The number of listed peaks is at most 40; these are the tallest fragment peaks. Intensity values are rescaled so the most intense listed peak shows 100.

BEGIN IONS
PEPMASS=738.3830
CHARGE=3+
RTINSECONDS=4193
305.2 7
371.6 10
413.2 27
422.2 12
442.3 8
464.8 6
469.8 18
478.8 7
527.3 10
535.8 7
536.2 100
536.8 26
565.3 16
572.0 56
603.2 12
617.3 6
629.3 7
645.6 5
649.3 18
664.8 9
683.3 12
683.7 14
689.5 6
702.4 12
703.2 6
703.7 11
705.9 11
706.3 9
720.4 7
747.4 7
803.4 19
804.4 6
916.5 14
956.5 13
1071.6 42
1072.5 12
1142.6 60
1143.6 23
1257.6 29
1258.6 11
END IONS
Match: (+304.21)-HGQDTIDPELTVDALER
Probability correct: 0.99
Modifications: a TMTpro tag on the N-terminus
Calculated mass: 2212.1296 Da
Precursor mass error: -1.1 ppm
Share of listed intensity explained: 71%
Cleavages seen: 9 of 16
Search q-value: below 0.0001
Organism: Streptomyces formicae
Neutral mass: 2212.127 Da
Peak assignments: b4^2 at 371.6; b5^2 at 422.2; b1 at 442.3; b6^2 at 478.8; b7^2 at 536.2; y10^2 at 572.0; y5 at 603.2; y11^2 at 629.3; b9^2 at 649.3; y6 at 702.4; b10^2 at 705.9; b11-H2O^2 at 747.4; y7 at 803.4; y7 iso1 at 804.4; y8 at 916.5; b6 at 956.5; b7 at 1071.6; b7 iso1 at 1072.5; y10 at 1142.6; y10 iso1 at 1143.6; y11 at 1257.6; y11 iso1 at 1258.6

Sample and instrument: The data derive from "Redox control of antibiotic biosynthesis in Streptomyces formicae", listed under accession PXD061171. Organism of origin: Streptomyces formicae. Conditions of this sample: material: whole-cell biomass; medium: SFM agar; time: 5 days growth. The proteins underwent trypsin digestion. MS instrument: Orbitrap Eclipse | fragmentation: CID. Fragment tolerance: 0.5 m/z.